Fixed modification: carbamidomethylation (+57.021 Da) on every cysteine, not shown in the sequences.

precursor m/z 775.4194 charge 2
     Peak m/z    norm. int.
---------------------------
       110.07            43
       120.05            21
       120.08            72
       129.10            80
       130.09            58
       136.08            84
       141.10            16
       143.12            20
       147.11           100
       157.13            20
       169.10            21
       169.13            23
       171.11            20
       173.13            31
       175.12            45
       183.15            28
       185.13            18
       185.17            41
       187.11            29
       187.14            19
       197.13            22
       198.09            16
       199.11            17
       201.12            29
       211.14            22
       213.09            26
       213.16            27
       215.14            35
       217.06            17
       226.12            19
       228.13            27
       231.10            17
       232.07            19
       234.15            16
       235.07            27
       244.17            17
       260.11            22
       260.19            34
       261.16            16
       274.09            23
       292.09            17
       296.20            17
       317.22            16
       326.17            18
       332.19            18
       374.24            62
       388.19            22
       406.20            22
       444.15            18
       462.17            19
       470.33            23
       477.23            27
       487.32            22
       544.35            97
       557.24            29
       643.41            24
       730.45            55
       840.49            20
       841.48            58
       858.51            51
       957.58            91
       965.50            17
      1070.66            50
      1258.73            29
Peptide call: GSM[+15.9949]STLVQSVGLGGLK
Confidence: secure
Chemical formula: C65H116N18O23S; Calculated monoisotopic mass: 1548.8181 Da; Share of listed intensity explained: 59%; Backbone bonds with an ion: 12 of 15; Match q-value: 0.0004; Protein: K+/Cl-Cotransporter (kcc-1, S6FWN4); Taxon: Caenorhabditis elegans; Order not fixed by the main ion series: G1-M3, S4-T5
Labelled peaks:
y1 147.11
y6 544.35
y10 957.58
y1-H2O 129.10
y4 374.24
y1-NH3 130.09
y9-NH3 841.48
y8 730.45
y9 858.51
y11 1070.66
int LV-CO 185.17
int TL 215.14
y2 260.19
int SV 187.11
y13 1258.73
int LV 213.16
int VQ 228.13
int SM[+15.9949] 235.07
y7 643.41
b3-H2O 274.09
int TL-H2O 197.13
y5 487.32
int SV-H2O 169.10
y9-H2O 840.49
int GL 171.11
int GL-CO 143.12
b5-H2O 462.17
int TL-CO 187.14
int SM[+15.9949]-H2O 217.06
b3 292.09
y3 317.22

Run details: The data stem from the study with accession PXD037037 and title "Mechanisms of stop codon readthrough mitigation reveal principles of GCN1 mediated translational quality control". Organisms in this study: Caenorhabditis elegans and Homo sapiens. Protease used: trypsin. Acquisition: HCD on Q Exactive HF.